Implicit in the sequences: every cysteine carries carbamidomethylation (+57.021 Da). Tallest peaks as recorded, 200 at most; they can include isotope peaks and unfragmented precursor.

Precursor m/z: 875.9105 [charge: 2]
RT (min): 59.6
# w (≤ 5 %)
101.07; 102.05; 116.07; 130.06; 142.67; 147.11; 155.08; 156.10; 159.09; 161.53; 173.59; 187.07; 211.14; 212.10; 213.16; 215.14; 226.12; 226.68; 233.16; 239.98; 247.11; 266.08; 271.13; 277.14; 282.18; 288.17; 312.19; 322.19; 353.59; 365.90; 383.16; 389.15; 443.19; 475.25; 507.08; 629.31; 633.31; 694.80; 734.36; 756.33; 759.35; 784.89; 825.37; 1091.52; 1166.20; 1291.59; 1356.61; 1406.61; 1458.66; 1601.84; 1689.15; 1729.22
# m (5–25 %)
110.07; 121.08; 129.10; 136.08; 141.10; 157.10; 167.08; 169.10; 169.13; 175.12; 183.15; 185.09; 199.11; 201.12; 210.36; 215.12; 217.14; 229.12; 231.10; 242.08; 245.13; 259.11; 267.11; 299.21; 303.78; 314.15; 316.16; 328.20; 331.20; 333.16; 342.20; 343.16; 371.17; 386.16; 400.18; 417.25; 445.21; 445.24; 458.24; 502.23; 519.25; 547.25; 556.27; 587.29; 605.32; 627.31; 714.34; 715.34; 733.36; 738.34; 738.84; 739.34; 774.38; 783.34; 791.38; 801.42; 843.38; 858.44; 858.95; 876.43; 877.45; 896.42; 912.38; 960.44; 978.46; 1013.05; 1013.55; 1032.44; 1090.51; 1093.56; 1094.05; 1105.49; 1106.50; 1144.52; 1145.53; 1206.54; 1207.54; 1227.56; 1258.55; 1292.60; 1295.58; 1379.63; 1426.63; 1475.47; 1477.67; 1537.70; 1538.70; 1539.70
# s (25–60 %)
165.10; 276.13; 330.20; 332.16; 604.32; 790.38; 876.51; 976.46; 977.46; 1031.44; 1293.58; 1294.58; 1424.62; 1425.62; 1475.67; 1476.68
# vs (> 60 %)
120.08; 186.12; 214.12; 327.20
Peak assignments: 175.12 -> y1+ +R | 322.19 -> y2+ +F | 604.32 -> y5+ +PNA | 733.36 -> y6+ +E | 790.38 -> y7+ +G | 976.46 -> y8+ +W | 1105.49 -> y9+ +E | 1206.54 -> y10+ +T | 1293.58 -> y11+ +S | 1424.62 -> y12+ +M | 1537.70 -> y13+ +L | 214.12 -> b2+ +NV | 327.20 -> b3+ +L | 458.24 -> b4+ +M | 587.29 -> y5-NH3+ | 1406.61 -> y12-H2O+ | 186.12 -> a2+ | 299.21 -> a3+ | 187.07 -> int(GE) | 212.10 -> int(PN) | 213.16 -> int(VL) | 217.14 -> int(LM-CO) | 231.10 -> int(TE) | 245.13 -> int(LM) | 314.15 -> int(LMS-H2O) | 332.16 -> int(LMS) | 102.05 -> imm E | 120.08 -> imm F | 159.09 -> imm W | 121.08 -> imm F isotope | 215.12 -> b2+ isotope | 328.20 -> b3+ isotope | 333.16 -> int(LMS) isotope | 605.32 -> y5+ isotope | 791.38 -> y7+ isotope | 977.46 -> y8+ isotope | 978.46 -> y8+ 2nd isotope | 1106.50 -> y9+ isotope | 1207.54 -> y10+ isotope | 1294.58 -> y11+ isotope | 1295.58 -> y11+ 2nd isotope | 1425.62 -> y12+ isotope | 1426.63 -> y12+ 2nd isotope | 1538.70 -> y13+ isotope | 1539.70 -> y13+ 2nd isotope
Potential peptides:
#1 NVLMSTEWGEPNAFR [99%]
Molecular formula: C77H115N21O24S; Theoretical neutral mass: 1749.8145 Da; Explained intensity: 51%; Backbone bonds with an ion: 11 of 14; From protein: Methanethiol oxidase (LOC116301526, A0A6P8IIG1); Residues: 205-219; Neutral mass: 1749.806 Da; Specificity: one end was not made by the enzyme; Order not shown by the fragments: N1-V2, P11-A13

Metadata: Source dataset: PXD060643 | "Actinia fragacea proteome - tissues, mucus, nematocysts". The sample was prepared from Actinia fragacea. Sample conditions: extract: SDT buffer protein extract, trypsin digest. For digestion, trypsin was used. MS instrument: Q Exactive HF | fragmentation: HCD.